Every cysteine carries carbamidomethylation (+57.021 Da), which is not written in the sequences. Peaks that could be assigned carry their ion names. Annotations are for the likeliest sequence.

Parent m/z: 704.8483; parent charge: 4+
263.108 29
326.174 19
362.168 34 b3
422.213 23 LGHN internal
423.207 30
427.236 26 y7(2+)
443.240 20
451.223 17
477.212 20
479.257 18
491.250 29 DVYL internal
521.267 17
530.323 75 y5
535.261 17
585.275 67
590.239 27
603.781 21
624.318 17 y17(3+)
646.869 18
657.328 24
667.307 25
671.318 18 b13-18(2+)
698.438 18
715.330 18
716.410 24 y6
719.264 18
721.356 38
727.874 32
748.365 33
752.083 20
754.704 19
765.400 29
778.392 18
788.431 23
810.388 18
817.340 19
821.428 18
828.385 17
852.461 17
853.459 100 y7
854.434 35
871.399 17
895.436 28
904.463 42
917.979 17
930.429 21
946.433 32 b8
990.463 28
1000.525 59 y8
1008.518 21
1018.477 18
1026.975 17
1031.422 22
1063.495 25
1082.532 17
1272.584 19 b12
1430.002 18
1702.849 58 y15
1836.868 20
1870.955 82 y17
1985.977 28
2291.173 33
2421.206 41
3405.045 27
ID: FDVYLGHNPAGTSTQDLFHWAQLAK
Probability: 0.90
Other contenders: none found
Modified residues: none
Formula: C130H186N34O37
Share of listed intensity explained: 33%
Taxon: Mus musculus
Stretches of unproven order: F1-V3, Y4-N8, P9-A10, G11-T12, S13-L17, A21-K25

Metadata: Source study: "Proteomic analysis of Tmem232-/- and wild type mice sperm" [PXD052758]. The sample material stems from Mus musculus. The sample: material: sperm from caudal epididymis; time: 8 weeks old; multiplexed genotypes: Tmem232 knockout and wild type. Proteolytic enzyme: trypsin. Measurements were performed with timsTOF Pro as the instrument. Fragment peaks have been charge-reduced to 1+ wherever their charge could be determined.